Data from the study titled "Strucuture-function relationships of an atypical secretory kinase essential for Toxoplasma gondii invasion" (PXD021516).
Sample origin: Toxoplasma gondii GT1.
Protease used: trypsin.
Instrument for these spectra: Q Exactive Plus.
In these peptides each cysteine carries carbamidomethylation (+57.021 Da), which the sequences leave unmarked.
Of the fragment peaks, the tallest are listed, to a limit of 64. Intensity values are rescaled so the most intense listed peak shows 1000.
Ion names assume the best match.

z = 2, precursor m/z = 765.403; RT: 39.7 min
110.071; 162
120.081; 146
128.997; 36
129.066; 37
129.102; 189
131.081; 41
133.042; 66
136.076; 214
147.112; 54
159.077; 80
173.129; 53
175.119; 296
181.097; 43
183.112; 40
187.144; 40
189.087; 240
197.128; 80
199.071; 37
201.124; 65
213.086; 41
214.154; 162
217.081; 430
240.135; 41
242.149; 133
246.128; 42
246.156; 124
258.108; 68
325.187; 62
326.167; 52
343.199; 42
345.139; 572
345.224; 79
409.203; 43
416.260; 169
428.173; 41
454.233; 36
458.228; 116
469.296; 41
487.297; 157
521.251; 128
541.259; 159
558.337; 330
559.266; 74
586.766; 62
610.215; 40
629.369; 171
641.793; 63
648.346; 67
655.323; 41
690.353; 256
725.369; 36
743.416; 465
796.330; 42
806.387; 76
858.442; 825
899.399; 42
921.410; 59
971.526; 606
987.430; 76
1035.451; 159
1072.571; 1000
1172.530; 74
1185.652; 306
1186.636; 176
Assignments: 175.12 is y1 +R, 246.16 is y2 +A, 345.22 is y3 +V, 416.26 is y4 +A, 487.30 is y5 +A, 558.34 is y6 +A, 629.37 is y7 +A, 743.42 is y8 +N, 858.44 is y9 +D, 971.53 is y10 +L, 1072.57 is y11 +T, 1185.65 is y12 +L, 217.08 is b2 +SE, 345.14 is b3 +Q, 458.23 is b4 +L, 559.27 is b5 +T, 199.07 is b2-H2O, 541.26 is b5-H2O, 655.32 is b6-NH3, 189.09 is a2, 214.15 is int(QL-CO), 242.15 is int(QL), 258.11 is int(EQ), 325.19 is int(QLT-H2O), 343.20 is int(QLT)
Match: SEQLTLDNAAAAVAR - 99%
PTMs: none; Formula: C63H108N20O24; Monoisotopic mass: 1528.7845 Da; Intensity explained: 69%; Bonds covered: 13 of 14; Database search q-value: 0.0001; From protein: HEAT repeat-containing protein (TGGT1_231600, A0A125YHR1); Residues: 1032-1046; Organism: Toxoplasma gondii; Order not shown by the fragments: S1-E2